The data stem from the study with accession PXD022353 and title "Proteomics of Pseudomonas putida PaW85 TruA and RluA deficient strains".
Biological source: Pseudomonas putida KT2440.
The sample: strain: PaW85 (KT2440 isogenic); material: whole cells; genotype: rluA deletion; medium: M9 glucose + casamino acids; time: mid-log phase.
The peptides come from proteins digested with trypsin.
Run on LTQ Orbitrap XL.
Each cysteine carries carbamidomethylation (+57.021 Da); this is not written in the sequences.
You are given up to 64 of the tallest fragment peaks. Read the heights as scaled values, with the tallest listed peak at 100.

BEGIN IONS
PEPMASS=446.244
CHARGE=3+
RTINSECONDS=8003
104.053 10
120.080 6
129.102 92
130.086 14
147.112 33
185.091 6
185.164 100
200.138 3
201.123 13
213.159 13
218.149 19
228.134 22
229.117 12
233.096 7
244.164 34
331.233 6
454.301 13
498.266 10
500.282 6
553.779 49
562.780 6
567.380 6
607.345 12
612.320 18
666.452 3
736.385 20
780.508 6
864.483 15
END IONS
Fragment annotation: 147.112 is y1 +K | 218.149 is y2 +A | 331.233 is y3 +L | 607.345 is y5 +FE | 736.385 is y6 +E | 864.483 is y7 +K | 498.266 is y8++ +M | 562.780 is y9++ +E | 612.320 is y10++ +V | 213.159 is b2 +LV | 129.102 is y1-H2O | 130.086 is y1-NH3 | 200.138 is y2-H2O | 201.123 is y2-NH3 | 553.779 is y9-H2O++ | 185.164 is a2 | 229.117 is internal VE | 104.053 is immonium M | 120.080 is immonium F
Top hit: LVEMKEFELAK (confidence 45%); else IVEMKEFELAK (confidence 45%)
I/L variants: identical fragment masses.
Observed mass: 1335.710 Da